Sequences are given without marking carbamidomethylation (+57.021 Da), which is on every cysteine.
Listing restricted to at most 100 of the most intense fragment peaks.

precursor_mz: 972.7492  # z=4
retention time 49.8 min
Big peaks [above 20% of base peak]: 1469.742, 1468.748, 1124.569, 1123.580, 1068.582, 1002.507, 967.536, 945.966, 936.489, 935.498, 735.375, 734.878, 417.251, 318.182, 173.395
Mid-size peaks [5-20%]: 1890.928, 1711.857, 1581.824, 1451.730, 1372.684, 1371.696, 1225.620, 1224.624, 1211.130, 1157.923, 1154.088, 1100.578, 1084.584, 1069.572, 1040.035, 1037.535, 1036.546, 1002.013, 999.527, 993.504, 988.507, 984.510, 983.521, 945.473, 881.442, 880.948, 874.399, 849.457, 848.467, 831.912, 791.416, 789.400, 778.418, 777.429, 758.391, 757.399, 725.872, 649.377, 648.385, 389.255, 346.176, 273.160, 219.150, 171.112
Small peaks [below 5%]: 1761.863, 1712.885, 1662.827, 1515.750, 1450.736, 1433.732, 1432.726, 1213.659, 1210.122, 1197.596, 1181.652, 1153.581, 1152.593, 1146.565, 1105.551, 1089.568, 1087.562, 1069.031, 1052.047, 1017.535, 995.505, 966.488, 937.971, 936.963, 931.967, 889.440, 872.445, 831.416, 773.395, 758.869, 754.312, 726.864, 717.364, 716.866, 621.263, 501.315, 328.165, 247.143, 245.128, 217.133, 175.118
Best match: AVFVPN[Deamidated]ASYSGPVKPSLSQ[Deamidated]FVELPFTSTSAEFNVLR
P(correct): 80%
Alternatives: other (prob. 20%)
Measured neutral mass: 3886.968 Da
What each peak is: 1469.742 -> y13+ iso1 | 1468.748 -> y13+ | 318.182 -> b3+ | 735.375 -> y13++ iso1 | 417.251 -> b4+ | 734.878 -> y13++ | 935.498 -> y8+ | 1123.580 -> y10+ | 389.255 -> a4+ | 848.467 -> y7+ | 1225.620 -> y11+ iso1 | 1224.624 -> y11+ | 849.457 -> b17-H2O++ | 1036.546 -> y9+ | 171.112 -> b2+ | 777.429 -> y6+ | 648.385 -> y5+ | 1451.730 -> y13-NH3+ | 1371.696 -> y12+ | 1154.088 -> b22++ | 219.150 -> VF-CO internal | 791.416 -> y14++ | 725.872 -> y13-H2O++ | 1157.923 -> y32+++ | 1040.035 -> b20++ | 758.391 -> b15++ | 346.176 -> PFT internal | 1581.824 -> y14+ | 245.128 -> PF internal | 966.488 -> b19++ | 217.133 -> PF-CO internal | 175.118 -> y1+ | 501.315 -> y4+ | 247.143 -> VF internal | 1450.736 -> y13-H2O+ | 328.165 -> PFT-H2O internal | 1089.568 -> b21++

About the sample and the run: The sample derives from Ferrimicrobium acidiphilum DSM 19497. Conditions of this sample: run type: fraction series; strain: DSM 19497; material: cells; fraction: basic reverse phase fraction 04. Digested with trypsin. Instrument: Orbitrap Fusion, HCD.